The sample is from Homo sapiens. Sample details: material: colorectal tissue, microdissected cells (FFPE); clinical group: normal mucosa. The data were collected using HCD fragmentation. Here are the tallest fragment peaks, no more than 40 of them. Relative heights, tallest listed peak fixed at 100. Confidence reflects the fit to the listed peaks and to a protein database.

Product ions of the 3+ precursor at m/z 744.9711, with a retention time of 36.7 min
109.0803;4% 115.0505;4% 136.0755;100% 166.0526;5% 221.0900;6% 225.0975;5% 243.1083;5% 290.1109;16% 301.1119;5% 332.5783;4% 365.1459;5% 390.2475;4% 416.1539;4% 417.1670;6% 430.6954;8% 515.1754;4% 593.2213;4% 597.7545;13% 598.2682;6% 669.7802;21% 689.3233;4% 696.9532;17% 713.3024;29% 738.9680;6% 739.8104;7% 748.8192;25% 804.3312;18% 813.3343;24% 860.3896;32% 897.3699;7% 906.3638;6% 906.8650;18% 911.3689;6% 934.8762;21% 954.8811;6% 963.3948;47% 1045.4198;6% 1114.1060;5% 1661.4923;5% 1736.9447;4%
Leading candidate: GSYGGGEEASGSGGGYGGGSGKSSHS
Match confidence: 0.90
Molecular formula: C88H129N29O40
Intensity explained: 85%
Protein's organism: Homo sapiens
Precursor neutral mass: 2231.891 Da
Order taken from the database: G1-S2, G6-E7, G11-S12, G13-Y16, S20-K22, H25-S26
Interpreted peaks:
136.08: immonium Y
963.39: y23^2
860.39: y10
713.30: y17^2
748.82: y18^2
813.33: y19^2
669.78: y16^2
934.88: y22^2
804.33: y19-H2O^2
696.95: y24^3
290.11: b3-H2O
597.75: y14^2
430.70: y10^2
897.37: y21-H2O^2
739.81: y18-H2O^2
954.88: y23-NH3^2
221.09: int YG
738.97: parent-H2O^3
417.17: y4
906.36: y21^2
243.11: y2
225.10: y2-H2O
365.15: b4
301.11: int GGGE
689.32: y7
115.05: int GG